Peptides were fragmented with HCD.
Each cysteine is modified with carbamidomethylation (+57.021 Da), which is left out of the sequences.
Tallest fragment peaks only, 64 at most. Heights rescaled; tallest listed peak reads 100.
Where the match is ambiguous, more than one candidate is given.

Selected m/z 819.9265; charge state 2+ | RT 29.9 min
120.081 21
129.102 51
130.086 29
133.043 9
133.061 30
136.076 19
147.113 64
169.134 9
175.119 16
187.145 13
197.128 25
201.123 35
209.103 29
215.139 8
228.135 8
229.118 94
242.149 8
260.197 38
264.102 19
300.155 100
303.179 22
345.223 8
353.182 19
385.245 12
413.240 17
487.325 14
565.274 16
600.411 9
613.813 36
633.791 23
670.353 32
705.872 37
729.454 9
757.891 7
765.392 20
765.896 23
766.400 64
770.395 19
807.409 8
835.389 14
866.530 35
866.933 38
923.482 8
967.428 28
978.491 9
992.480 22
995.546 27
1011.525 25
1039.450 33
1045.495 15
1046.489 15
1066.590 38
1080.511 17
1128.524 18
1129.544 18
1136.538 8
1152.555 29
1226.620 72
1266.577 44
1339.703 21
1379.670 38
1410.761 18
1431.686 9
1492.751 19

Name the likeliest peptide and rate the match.
#1 VEALCAEHQ(deam)INLIK | 0.99

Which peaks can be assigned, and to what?
129.102  y1-H2O
130.086  y1-NH3
133.043  immonium C(cam)
147.113  y1
201.123  a2
228.135  internal IN
229.118  b2
260.197  y2
300.155  b3
385.245  a4
413.240  b4
487.325  y4
600.411  y5
613.813  y10 2+
633.791  b11 2+
670.353  y11 2+
705.872  y12 2+
729.454  y6
770.395  y13 2+
995.546  y8
1039.450  b9
1066.590  y9
1226.620  y10
1266.577  b11
1339.703  y11
1379.670  b12
1492.751  b13

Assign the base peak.
It is b3 at m/z 300.155: the first 3 residues (VEA), charge 1+.

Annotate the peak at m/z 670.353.
The signal at m/z 670.353 corresponds to y11 2+, namely the last 11 residues (LCAEHQINLIK), charge 2+.